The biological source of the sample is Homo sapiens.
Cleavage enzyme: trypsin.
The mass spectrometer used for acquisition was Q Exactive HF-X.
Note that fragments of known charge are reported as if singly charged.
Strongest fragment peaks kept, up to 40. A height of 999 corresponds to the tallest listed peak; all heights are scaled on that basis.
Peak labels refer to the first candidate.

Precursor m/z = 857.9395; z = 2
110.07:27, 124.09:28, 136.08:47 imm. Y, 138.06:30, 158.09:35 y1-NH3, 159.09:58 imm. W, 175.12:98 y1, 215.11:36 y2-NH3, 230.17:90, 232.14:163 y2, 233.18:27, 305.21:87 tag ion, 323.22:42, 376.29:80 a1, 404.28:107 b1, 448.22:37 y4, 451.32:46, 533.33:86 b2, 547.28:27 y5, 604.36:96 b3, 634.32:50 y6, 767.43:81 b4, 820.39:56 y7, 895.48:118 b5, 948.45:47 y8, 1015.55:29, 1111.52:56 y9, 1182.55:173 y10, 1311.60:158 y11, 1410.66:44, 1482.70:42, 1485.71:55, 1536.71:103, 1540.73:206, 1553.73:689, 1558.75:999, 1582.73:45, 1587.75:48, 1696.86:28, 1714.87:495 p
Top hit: [TMTpro]-VEAYQWSVSEGR
Estimated confidence: 0.99
Other candidates: n/a
Mass error: -0.1 ppm | Share of listed intensity explained: 46% | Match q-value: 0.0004 | Source protein: Phospholipase A-2-activating protein (PLAA, Q9Y263) | Location: 362-373 | Organism: Homo sapiens | Neutral mass: 1713.864 Da